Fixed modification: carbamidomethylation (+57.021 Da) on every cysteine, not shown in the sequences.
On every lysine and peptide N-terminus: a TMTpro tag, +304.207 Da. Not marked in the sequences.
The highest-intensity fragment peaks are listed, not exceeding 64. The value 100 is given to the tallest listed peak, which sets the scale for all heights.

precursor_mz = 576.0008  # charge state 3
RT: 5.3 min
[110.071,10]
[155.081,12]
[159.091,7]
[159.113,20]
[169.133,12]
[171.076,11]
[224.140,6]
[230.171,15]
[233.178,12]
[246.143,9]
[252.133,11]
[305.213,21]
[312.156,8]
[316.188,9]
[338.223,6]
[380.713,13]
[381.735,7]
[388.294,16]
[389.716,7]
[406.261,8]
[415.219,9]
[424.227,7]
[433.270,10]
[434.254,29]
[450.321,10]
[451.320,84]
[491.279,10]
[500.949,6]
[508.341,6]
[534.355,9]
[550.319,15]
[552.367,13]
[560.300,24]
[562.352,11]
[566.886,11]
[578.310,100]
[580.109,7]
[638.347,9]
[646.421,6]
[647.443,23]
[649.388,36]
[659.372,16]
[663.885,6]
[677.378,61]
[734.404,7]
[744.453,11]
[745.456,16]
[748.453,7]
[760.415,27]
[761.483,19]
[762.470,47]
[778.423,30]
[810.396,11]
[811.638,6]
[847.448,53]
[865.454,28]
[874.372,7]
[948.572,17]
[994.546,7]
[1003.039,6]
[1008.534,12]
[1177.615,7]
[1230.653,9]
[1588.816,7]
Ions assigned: y1 451.320, y2 552.367, y4 762.470, y4^2 381.735, y6 948.572, b1 434.254, b2 491.279, b3 578.310, b4 677.378, b5 778.423, b6 865.454, y2-H2O 534.355, y3-H2O 647.443, y4-H2O 744.453, y4-NH3 745.456, y10-NH3^2 638.347, b3-H2O 560.300, b4-H2O 659.372, b5-H2O 760.415, b6-H2O 847.448, a1 406.261, a3 550.319, a4 649.388, internal N(-nh3)LT 312.156, tag ion 305.213
Top candidate: EGSVTSVN(-nh3)LTK (0.75); none of these (0.25)
Observed mass: 1724.981 Da

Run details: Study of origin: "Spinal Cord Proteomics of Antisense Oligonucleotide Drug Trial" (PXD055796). The sample material stems from Homo sapiens. Experimental condition: run type: fraction series; material: spinal cord tissue; extract: high-pH reversed-phase peptide fraction; fraction: 87. Digested with trypsin. How were the spectra acquired? On Orbitrap Astral, using HCD.